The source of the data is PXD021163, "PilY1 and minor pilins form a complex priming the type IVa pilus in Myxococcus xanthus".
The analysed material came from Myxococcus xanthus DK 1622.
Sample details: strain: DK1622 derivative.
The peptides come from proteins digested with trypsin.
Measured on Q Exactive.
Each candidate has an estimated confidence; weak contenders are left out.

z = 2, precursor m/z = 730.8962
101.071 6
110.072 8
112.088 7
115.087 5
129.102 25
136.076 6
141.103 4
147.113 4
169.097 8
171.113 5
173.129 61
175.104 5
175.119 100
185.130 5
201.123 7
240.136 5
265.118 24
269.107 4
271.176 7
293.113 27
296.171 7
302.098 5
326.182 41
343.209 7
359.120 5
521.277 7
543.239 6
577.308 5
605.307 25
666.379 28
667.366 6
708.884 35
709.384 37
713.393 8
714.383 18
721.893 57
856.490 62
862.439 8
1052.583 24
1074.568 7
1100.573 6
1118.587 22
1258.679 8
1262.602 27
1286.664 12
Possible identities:
1) EYVGRPTTLTPAR - 90%
Mods: none | Elemental formula: C64H105N19O20 | Calculated mass: 1459.7783 Da | Error: -0.3 ppm | Matched intensity: 60% | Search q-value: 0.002 | Observed mass: 1459.778 Da | Order taken from the database: V3-R5, P6-T10, P11-A12
Peak assignments:
101.071 6 ?
110.072 8 ?
112.088 7 imm(R-NH3)
115.087 5 ?
129.102 25 ?
136.076 6 imm(Y)
141.103 4 PA-CO internal
147.113 4 ?
169.097 8 PA internal
171.113 5 ?
173.129 61 ?
175.104 5 ?
175.119 100 y(1)
185.130 5 ?
201.123 7 ?
240.136 5 ?
265.118 24 a(2)
269.107 4 ?
271.176 7 ?
293.113 27 b(2)
296.171 7 ?
302.098 5 ?
326.182 41 y(3)-NH3
343.209 7 y(3)
359.120 5 ?
521.277 7 ?
543.239 6 ?
577.308 5 a(5)
605.307 25 b(5)
666.379 28 y(12)++
667.366 6 ?
708.884 35 ?
709.384 37 ?
713.393 8 ?
714.383 18 ?
721.893 57 precursor-H2O++
856.490 62 y(8)
862.439 8 ?
1052.583 24 y(10)-NH3
1074.568 7 ?
1100.573 6 b(10)-H2O
1118.587 22 b(10)
1258.679 8 a(12)
1262.602 27 ?
1286.664 12 b(12)